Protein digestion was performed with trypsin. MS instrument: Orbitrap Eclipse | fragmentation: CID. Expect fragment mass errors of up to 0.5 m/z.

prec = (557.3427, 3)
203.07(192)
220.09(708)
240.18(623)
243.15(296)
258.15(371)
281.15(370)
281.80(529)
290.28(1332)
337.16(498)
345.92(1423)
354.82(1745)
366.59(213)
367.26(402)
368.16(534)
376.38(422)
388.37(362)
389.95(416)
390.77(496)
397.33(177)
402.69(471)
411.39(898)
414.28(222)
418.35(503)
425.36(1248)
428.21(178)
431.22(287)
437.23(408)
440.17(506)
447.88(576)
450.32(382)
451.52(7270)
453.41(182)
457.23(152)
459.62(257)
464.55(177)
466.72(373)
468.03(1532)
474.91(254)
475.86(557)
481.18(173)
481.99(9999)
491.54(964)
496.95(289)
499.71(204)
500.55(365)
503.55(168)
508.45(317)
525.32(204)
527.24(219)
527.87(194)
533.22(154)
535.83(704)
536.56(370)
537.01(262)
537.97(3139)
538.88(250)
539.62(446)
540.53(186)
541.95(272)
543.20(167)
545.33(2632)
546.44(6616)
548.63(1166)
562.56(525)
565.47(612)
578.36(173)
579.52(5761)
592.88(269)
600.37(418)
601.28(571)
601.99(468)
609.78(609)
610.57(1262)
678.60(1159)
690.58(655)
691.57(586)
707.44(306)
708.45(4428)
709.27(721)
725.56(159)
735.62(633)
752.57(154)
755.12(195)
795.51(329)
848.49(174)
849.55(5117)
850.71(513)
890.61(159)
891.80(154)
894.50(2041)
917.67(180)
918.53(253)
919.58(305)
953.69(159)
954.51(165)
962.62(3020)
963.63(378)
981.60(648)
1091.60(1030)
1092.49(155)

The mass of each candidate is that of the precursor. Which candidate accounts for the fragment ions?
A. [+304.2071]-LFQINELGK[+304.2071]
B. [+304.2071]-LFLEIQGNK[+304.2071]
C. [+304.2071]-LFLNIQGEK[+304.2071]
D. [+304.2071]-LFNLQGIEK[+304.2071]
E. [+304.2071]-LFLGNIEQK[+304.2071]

E.

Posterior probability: 0.99
Matched peaks: 481.99 (b6²⁺), 451.52 (y1), 546.44 (b7²⁺), 579.52 (y2), 849.55 (b5), 708.45 (y3), 962.62 (b6), 354.82 (y3²⁺), 468.03 (y5²⁺), 290.28 (y2²⁺), 610.57 (b8²⁺), 425.36 (b5²⁺), 678.60 (b3), 1091.60 (b7), 411.39 (y4²⁺), 709.27 (y3 M+1), 735.62 (b4), 565.47 (b2), 850.71 (b5 M+1), 418.35 (b1), 963.63 (b6 M+1), 496.95 (y6²⁺), 1092.49 (b7 M+1)